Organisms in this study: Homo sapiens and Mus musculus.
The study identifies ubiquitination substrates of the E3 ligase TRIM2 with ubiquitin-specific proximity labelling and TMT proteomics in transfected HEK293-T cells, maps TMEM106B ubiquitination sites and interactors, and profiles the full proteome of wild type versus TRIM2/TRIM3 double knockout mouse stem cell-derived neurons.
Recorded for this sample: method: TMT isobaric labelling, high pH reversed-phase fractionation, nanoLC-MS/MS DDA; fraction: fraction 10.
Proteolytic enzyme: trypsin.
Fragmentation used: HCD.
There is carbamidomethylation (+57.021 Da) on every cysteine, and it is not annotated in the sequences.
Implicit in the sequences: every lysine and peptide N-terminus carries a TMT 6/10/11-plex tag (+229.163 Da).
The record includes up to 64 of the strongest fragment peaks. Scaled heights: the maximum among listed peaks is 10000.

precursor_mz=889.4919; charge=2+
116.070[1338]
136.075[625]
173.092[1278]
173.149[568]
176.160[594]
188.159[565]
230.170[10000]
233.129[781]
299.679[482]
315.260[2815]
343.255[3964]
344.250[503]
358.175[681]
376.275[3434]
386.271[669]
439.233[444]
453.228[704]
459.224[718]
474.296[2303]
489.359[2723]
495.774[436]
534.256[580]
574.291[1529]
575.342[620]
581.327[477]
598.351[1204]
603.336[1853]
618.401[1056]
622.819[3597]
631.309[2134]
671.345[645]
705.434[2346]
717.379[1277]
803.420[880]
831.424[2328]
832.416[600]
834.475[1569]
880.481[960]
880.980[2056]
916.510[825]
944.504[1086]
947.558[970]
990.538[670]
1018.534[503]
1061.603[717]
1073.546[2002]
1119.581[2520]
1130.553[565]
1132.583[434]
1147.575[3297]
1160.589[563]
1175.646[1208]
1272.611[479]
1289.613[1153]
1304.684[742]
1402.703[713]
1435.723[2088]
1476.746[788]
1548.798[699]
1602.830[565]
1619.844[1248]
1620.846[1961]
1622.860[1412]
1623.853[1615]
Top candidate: IMENNLESELK
Match confidence: firm, 99%
Not ruled out: -
Modified residues: only the fixed ones | Monoisotopic mass: 1776.9697 Da | Explained intensity: 57% | Source protein: Dedicator of cytokinesis protein 7 (Dock7, Q8R1A4) | Location: 761-771
Assignments: 230.170 -> intact tag | 343.255 -> b1 | 376.275 -> y1 | 315.260 -> a1 | 489.359 -> y2 | 705.434 -> y4 | 831.424 -> b5 | 474.296 -> b2 | 1435.723 -> y10 | 880.980 -> precursor-NH3++ | 1073.546 -> b7 | 603.336 -> b3 | 834.475 -> y5 | 717.379 -> b4 | 1175.646 -> y8 | 1289.613 -> b9 | 944.504 -> b6 | 618.401 -> y3 | 947.558 -> y6 | 880.481 -> precursor-H2O++ | 916.510 -> a6 | 1304.684 -> y9 | 1061.603 -> y7 | 1402.703 -> b10 | 575.342 -> a3 | 1160.589 -> b8 | 1132.583 -> a8